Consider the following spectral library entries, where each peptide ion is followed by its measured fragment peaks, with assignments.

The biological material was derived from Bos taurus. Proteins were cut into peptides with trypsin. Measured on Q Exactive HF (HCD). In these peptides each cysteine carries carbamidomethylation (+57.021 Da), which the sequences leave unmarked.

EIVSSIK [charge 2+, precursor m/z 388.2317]
143.118, 50
147.113, 83 y1
157.133, 20
175.119, 31
187.144, 20
197.129, 87
204.134, 28
215.138, 34 a2
226.119, 19
239.149, 54
240.098, 17
244.166, 51
244.671, 100
246.156, 90
256.177, 68
261.156, 26
290.112, 23
301.082, 18
303.990, 26
371.204, 24
372.186, 33
375.251, 33
403.245, 87
434.260, 85 y4
458.236, 62
486.266, 18
488.336, 31
489.273, 40
499.259, 20
500.245, 61
516.330, 82
533.332, 63 y5
546.302, 17
550.263, 22
590.325, 25
604.321, 32
611.278, 35
628.302, 19
645.376, 31
661.359, 23
Estimated confidence: highly likely

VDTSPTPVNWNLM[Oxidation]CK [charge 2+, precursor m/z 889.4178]
147.112, 10 y1
171.075, 12
171.113, 14 PT-CO internal
175.119, 10
199.108, 11 PT internal
215.103, 19 b2
260.107, 36
303.972, 28
304.014, 18
373.188, 24
385.172, 35 b4-H2O
454.175, 14 y3
567.270, 11 y4
589.275, 49 y9^2+
601.276, 15 b6
625.298, 12
626.297, 12
679.324, 10 y11-H2O^2+
681.308, 15 y5
688.326, 30 y11^2+
691.011, 13
731.846, 13 y12^2+
856.916, 24
871.909, 10
981.425, 28 y7
1013.558, 18
1014.570, 22
1063.434, 11
1064.439, 11
1096.532, 10
1113.542, 20 y9-CH4SO
1129.624, 10
1140.514, 14
1176.491, 13
1177.549, 100 y9
1287.560, 18
1305.592, 17
1311.652, 11 y11-CH4SO
1375.645, 50 y11
1404.642, 13
Estimated confidence: almost certain